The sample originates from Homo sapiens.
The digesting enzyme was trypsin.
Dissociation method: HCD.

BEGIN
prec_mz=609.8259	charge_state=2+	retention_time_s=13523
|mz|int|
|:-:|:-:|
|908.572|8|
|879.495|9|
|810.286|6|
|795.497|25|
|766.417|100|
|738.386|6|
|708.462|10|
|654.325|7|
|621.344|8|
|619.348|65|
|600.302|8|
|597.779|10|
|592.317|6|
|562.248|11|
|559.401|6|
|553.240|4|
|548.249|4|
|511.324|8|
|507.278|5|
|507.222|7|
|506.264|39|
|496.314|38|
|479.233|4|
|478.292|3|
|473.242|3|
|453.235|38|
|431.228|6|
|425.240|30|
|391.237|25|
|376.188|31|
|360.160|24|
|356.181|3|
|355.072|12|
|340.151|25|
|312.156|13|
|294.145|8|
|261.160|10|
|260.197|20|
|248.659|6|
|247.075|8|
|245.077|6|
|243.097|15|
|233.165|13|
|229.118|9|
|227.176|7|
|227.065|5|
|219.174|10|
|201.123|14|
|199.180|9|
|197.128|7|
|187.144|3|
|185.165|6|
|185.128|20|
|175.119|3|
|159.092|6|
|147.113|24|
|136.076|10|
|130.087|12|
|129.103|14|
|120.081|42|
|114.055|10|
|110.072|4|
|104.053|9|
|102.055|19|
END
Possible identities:
#1 [Gln->pyro-Glu]-QDLLFLDMLK (99%)
Mods: cyclisation to pyroglutamate on the N-terminus
Elemental formula: C57H91N11O16S
Calculated mass: 1217.6366 Da
Precursor error: +0.5 ppm
Share of listed intensity explained: 65%
Taxon: Homo sapiens
Assignments:
m/z 147.113: y1
m/z 260.197: y2
m/z 391.237: y3
m/z 506.264: y4
m/z 619.348: y5
m/z 766.417: y6
m/z 879.495: y7
m/z 227.065: b2
m/z 340.151: b3
m/z 453.235: b4
m/z 600.302: b5
m/z 129.103: y1-H2O
m/z 130.087: y1-NH3
m/z 312.156: a3
m/z 425.240: a4
m/z 199.180: int(LL-CO)
m/z 201.123: int(DL-CO)
m/z 227.176: int(LL)
m/z 229.118: int(DL)
m/z 233.165: int(LF-CO)
m/z 247.075: int(DM)
m/z 261.160: int(LF)
m/z 360.160: int(LDM)
m/z 376.188: int(FLD)
m/z 473.242: int(LDML)
m/z 104.053: M immonium
m/z 120.081: F immonium